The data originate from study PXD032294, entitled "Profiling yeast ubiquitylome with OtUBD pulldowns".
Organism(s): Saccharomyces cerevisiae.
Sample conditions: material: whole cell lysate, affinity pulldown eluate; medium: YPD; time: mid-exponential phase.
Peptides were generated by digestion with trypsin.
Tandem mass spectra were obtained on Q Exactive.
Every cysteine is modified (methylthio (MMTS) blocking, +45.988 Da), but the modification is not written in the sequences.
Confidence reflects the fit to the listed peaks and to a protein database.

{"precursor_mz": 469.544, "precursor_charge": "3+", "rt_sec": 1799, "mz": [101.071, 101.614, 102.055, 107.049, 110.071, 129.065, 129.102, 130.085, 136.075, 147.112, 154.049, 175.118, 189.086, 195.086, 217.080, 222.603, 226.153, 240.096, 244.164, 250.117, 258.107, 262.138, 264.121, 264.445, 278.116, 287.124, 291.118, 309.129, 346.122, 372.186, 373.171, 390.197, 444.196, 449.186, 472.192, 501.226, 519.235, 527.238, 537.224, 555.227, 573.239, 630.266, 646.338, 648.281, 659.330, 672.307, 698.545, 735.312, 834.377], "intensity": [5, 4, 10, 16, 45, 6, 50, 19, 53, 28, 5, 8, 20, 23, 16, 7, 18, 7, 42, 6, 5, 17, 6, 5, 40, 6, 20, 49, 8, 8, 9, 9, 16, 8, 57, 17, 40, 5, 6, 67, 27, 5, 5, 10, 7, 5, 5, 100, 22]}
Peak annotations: 147.112 y1 +K | 262.138 y2 +D | 390.197 y3 +Q | 519.235 y4 +E | 648.281 y5 +E | 735.312 y6 +S | 834.377 y7 +V | 195.086 b2 +HG | 309.129 b3 +N | 472.192 b4 +Y | 573.239 b5 +T | 287.124 b5 2+ | 672.307 b6 +V | 129.102 y1-H2O | 130.085 y1-NH3 | 372.186 y3-H2O | 373.171 y3-NH3 | 501.226 y4-H2O | 630.266 y5-H2O | 291.118 b3-H2O | 555.227 b5-H2O | 278.116 b5-H2O 2+ | 444.196 a4 | 189.086 int(SE-CO) | 217.080 int(SE) | 240.096 int(EQ-H2O) | 258.107 int(EQ) | 346.122 int(SEE) | 101.071 immonium Q | 102.055 immonium E | 110.071 immonium H | 136.075 immonium Y
Putative IDs:
1. HGNYTVSEEQDK (99%)
Modifications: none | Chemical formula: C58H87N17O24 | Cleavages seen: 10 of 11 | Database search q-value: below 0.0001 | Protein match: Manganese transporter SMF1 (SMF1, P38925) | Position in protein: 298-309 | Neutral mass: 1405.610 Da